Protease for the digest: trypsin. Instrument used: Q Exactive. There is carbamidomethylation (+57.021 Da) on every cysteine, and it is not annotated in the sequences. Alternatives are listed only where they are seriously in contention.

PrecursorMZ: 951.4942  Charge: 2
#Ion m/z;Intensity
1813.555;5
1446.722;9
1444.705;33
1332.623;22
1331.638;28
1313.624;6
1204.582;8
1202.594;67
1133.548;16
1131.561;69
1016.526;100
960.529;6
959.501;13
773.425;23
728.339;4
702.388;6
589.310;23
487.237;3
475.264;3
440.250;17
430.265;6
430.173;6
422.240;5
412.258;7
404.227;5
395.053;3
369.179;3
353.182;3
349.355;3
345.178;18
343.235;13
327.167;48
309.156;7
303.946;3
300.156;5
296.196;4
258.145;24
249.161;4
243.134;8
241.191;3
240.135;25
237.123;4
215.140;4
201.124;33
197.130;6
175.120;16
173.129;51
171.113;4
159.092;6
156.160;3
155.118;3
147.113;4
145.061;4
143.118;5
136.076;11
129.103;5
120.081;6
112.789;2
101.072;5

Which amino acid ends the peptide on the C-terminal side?
Arginine, symbol R.

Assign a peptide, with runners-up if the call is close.
SIGSILEAN[+0.9840]GWAINAQTR
Reliability: secure

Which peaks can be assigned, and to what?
[(175.12, "y1 +R"), (404.23, "y3 +QT"), (475.26, "y4 +A"), (589.31, "y5 +N"), (702.39, "y6 +I"), (773.43, "y7 +A"), (959.50, "y8 +W"), (1016.53, "y9 +G"), (1131.56, "y10 +N[+0.9840]"), (1202.59, "y11 +A"), (1331.64, "y12 +E"), (1444.71, "y13 +L"), (201.12, "b2 +SI"), (258.15, "b3 +G"), (345.18, "b4 +S"), (1313.62, "y12-18"), (240.14, "b3-18"), (327.17, "b4-18"), (440.25, "b5-18"), (173.13, "a2"), (143.12, "IG-28 internal"), (145.06, "GS internal"), (171.11, "IG internal"), (215.14, "LE-28 internal"), (243.13, "LE internal"), (430.17, "AN[+0.9840]GW internal"), (101.07, "immonium Q"), (159.09, "immonium W")]

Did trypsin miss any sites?
Zero missed sites.